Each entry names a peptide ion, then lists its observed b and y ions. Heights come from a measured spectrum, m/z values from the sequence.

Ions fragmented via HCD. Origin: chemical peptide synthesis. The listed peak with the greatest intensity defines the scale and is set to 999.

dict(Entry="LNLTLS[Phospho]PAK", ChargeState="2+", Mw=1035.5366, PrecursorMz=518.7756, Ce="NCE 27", ions=[(147.113, 90, "y1"), (218.150, 10, "y2"), (228.134, 999, "b2"), (315.203, 180, "y3"), (341.218, 130, "b3"), (405.212, 40, "y7²⁺"), (442.266, 50, "b4"), (482.201, 150, "y4"), (595.285, 290, "y5"), (696.333, 689, "y6"), (809.417, 829, "y7"), (890.438, 20, "b8"), (923.460, 400, "y8")])

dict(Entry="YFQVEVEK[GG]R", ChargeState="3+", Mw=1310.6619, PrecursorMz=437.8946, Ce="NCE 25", ions=[(175.119, 110, "y1"), (209.132, 20, "y2²⁺"), (273.653, 40, "y3²⁺"), (311.139, 270, "b2"), (323.188, 190, "y4²⁺"), (387.709, 40, "y5²⁺"), (417.257, 400, "y2"), (437.243, 150, "y6²⁺"), (439.198, 470, "b3"), (501.272, 140, "y7²⁺"), (538.266, 280, "b4"), (546.299, 999, "y3"), (574.807, 220, "y8²⁺"), (645.368, 739, "y4"), (667.309, 210, "b5"), (766.377, 30, "b6"), (774.410, 440, "y5"), (873.479, 290, "y6")])

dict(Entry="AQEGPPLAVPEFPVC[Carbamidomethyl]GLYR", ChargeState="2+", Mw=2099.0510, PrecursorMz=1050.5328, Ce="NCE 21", ions=[(175.119, 20, "y1"), (200.103, 20, "b2"), (338.182, 20, "y2"), (386.167, 10, "b4"), (483.220, 10, "b5"), (508.288, 10, "y4"), (668.318, 20, "y5"), (693.357, 90, "b7"), (764.394, 120, "b8"), (857.953, 320, "y15²⁺"), (863.462, 549, "b9"), (864.440, 340, "y7"), (886.464, 110, "y16²⁺"), (950.985, 70, "y17²⁺"), (1011.508, 40, "y8"), (1089.557, 20, "b11"), (1140.551, 10, "y9"), (1236.626, 60, "b12"), (1237.603, 999, "y10"), (1336.672, 180, "y11"), (1407.709, 120, "y12"), (1617.846, 40, "y14"), (1714.899, 20, "y15")])

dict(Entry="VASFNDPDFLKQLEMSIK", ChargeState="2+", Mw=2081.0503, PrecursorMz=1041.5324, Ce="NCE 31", ions=[(147.113, 280, "y1"), (171.113, 260, "b2"), (258.145, 420, "b3"), (260.197, 290, "y2"), (347.229, 450, "y3"), (405.213, 30, "b4"), (478.269, 509, "y4"), (519.256, 130, "b5"), (607.312, 320, "y5"), (618.855, 30, "y10²⁺"), (634.283, 639, "b6"), (676.368, 20, "y11²⁺"), (720.396, 300, "y6"), (724.895, 839, "y12²⁺"), (782.408, 80, "y13²⁺"), (802.901, 70, "b14²⁺"), (839.429, 220, "y14²⁺"), (846.363, 80, "b8"), (848.455, 390, "y7"), (911.938, 30, "b16²⁺"), (912.964, 280, "y15²⁺"), (956.480, 599, "y16²⁺"), (976.550, 360, "y8"), (991.998, 240, "y17²⁺"), (993.431, 90, "b9"), (1089.634, 200, "y9"), (1106.515, 100, "b10"), (1236.702, 220, "y10"), (1351.729, 80, "y11"), (1362.669, 30, "b12"), (1448.782, 999, "y12"), (1475.753, 60, "b13"), (1563.809, 100, "y13"), (1677.852, 40, "y14")])

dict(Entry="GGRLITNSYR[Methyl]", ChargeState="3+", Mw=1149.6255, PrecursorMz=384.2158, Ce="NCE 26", ions=[(115.050, 10, "b2"), (189.135, 280, "y1"), (220.119, 40, "y3²⁺"), (249.163, 50, "b5²⁺"), (271.151, 270, "b3"), (277.140, 10, "y4²⁺"), (299.687, 150, "b6²⁺"), (352.198, 380, "y2"), (356.709, 20, "b7²⁺"), (384.235, 559, "b4"), (439.230, 989, "y3"), (497.319, 649, "b5"), (553.273, 999, "y4"), (598.367, 190, "b6"), (654.321, 420, "y5"), (712.410, 80, "b7")])

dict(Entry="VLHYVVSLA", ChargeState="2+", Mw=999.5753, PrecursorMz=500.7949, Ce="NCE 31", ions=[(203.139, 583, "y2"), (213.160, 178, "b2"), (290.171, 83, "y3"), (350.219, 559, "b3"), (356.213, 12, "b6²⁺"), (399.729, 131, "b7²⁺"), (456.271, 36, "b8²⁺"), (513.282, 761, "b4"), (612.350, 999, "b5"), (711.419, 535, "b6"), (798.451, 963, "b7"), (911.535, 48, "b8")])

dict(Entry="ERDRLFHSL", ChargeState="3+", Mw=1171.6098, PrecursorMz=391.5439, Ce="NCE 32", ions=[(110.071, 999, "imm H"), (132.102, 330, "y1"), (219.134, 230, "y2"), (279.143, 250, "b4²⁺"), (286.151, 50, "b2"), (335.685, 150, "b5²⁺"), (356.193, 20, "y3"), (401.178, 120, "b3"), (409.219, 579, "b6²⁺"), (477.749, 509, "b7²⁺"), (503.261, 50, "y4"), (521.265, 120, "b8²⁺"), (670.363, 30, "b5"), (817.432, 80, "b6")])

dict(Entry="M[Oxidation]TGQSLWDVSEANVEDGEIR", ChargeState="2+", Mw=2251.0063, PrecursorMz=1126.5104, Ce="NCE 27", ions=[(175.119, 100, "y1"), (249.090, 140, "b2"), (288.203, 130, "y2"), (434.170, 230, "b4"), (474.267, 280, "y4"), (521.202, 150, "b5"), (589.294, 190, "y5"), (634.286, 180, "b6"), (718.337, 290, "y6"), (817.405, 180, "y7"), (820.366, 150, "b7"), (931.448, 270, "y8"), (935.393, 150, "b8"), (1002.485, 400, "y9"), (1034.461, 190, "b9"), (1121.493, 50, "b10"), (1131.528, 240, "y10"), (1218.560, 999, "y11"), (1250.536, 30, "b11"), (1317.628, 350, "y12"), (1432.655, 709, "y13"), (1435.616, 40, "b13"), (1534.684, 70, "b14"), (1618.734, 589, "y14"), (1731.818, 160, "y15"), (1818.850, 210, "y16")])

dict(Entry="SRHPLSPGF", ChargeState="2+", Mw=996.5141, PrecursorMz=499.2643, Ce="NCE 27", ions=[(166.086, 240, "y1"), (223.108, 90, "y2"), (244.140, 80, "b2"), (296.172, 20, "b5²⁺"), (320.160, 999, "y3"), (339.688, 140, "b6²⁺"), (381.199, 220, "b3"), (388.214, 60, "b7²⁺"), (407.193, 360, "y4"), (416.725, 220, "b8²⁺"), (478.252, 30, "b4"), (591.336, 470, "b5"), (617.329, 110, "y6"), (678.368, 869, "b6"), (754.388, 30, "y7"), (832.442, 130, "b8")])

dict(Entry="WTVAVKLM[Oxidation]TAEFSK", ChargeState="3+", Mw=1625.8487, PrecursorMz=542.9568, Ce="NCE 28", ions=[(147.113, 90, "y1"), (234.145, 70, "y2"), (288.134, 200, "b2"), (381.213, 80, "y3"), (471.734, 20, "y8²⁺"), (510.256, 40, "y4"), (535.781, 260, "y9²⁺"), (581.293, 40, "y5"), (585.315, 220, "y10²⁺"), (620.834, 659, "y11²⁺"), (670.368, 999, "y12²⁺"), (682.341, 60, "y6"), (720.892, 539, "y13²⁺"), (740.879, 80, "b13²⁺"), (829.376, 60, "y7"), (942.460, 110, "y8"), (1070.555, 50, "y9")])

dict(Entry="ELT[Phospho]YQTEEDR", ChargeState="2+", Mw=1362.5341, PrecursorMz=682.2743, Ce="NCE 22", ions=[(175.119, 60, "y1"), (243.134, 140, "b2"), (290.146, 170, "y2"), (419.188, 200, "y3"), (424.148, 120, "b3"), (548.231, 270, "y4"), (649.279, 999, "y5"), (777.337, 809, "y6"), (940.401, 330, "y7"), (1121.415, 250, "y8")])

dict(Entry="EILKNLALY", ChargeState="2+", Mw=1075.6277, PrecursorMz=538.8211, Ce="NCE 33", ions=[(182.081, 999, "y1"), (243.134, 130, "b2"), (295.165, 410, "y2"), (356.224, 100, "b6²⁺"), (391.742, 10, "b7²⁺"), (484.313, 30, "b4"), (598.356, 50, "b5"), (711.440, 150, "b6"), (721.424, 70, "y6"), (782.477, 360, "b7"), (834.508, 120, "y7"), (895.561, 80, "b8")])